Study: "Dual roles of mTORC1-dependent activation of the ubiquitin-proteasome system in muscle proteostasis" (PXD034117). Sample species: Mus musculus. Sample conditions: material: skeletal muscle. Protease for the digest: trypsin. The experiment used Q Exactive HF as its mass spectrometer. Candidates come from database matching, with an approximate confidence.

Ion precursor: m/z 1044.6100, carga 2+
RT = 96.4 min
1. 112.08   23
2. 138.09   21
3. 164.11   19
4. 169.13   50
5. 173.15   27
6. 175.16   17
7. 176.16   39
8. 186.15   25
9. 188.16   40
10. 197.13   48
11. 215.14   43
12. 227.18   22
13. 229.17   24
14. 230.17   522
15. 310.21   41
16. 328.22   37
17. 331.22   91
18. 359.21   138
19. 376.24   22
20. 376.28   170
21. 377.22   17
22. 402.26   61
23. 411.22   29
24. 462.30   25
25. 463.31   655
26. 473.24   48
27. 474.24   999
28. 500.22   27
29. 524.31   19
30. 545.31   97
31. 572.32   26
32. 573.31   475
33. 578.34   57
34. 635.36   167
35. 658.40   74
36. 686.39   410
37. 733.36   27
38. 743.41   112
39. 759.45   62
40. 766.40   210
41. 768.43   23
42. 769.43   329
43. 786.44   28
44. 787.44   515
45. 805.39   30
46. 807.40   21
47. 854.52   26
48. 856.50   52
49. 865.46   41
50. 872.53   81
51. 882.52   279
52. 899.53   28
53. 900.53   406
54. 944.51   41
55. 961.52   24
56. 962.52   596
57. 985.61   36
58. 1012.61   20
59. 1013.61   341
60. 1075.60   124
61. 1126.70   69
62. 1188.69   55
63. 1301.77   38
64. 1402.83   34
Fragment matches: 376.28 y1, 463.31 y2, 578.34 y3, 635.36 y4, 766.40 y5, 865.46 y6, 962.52 y7, 1075.60 y8, 1188.69 y9, 1301.77 y10, 1402.83 y11, 359.21 b1, 474.24 b2, 573.31 b3, 686.39 b4, 787.44 b5, 900.53 b6, 1013.61 b7, 1126.70 b8, 944.51 y7-H2O, 856.50 y14-H2O²⁺, 769.43 b5-H2O, 882.52 b6-H2O, 331.22 a1, 545.31 a3, 658.40 a4, 759.45 a5, 872.53 a6, 985.61 a7, 169.13 internal PV-CO, 197.13 internal PV, 215.14 internal LT, 227.18 internal LL, 310.21 internal LPV, 328.22 internal LTL, 500.22 internal PVMGD, 230.17 whole tag
Hits:
  [TMT6plex]-EDVLTLLLPVMGDSK[TMT6plex] (prob. 0.99)
Formula: C88[13C]8H164N18[15N]2O28S
Precursor error: +4.8 ppm
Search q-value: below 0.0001
Organism: Mus musculus
Neutral mass: 2087.205 Da